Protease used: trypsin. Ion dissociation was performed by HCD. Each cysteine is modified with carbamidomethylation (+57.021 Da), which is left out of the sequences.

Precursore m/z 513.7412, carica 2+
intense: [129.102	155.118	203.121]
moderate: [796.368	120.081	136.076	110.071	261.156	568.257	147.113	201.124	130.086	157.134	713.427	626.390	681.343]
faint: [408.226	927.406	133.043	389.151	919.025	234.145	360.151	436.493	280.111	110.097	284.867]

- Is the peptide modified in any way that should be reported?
  No reportable modification.

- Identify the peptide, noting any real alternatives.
    VMDICFNK (99%)

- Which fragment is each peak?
  120.081 → imm. F
129.102 → y1-H2O
130.086 → y1-NH3
133.043 → imm. C(cam)
147.113 → y1
203.121 → a2
261.156 → y2
389.151 → internal-DIC
408.226 → y3
568.257 → y4
681.343 → y5
796.368 → y6
927.406 → y7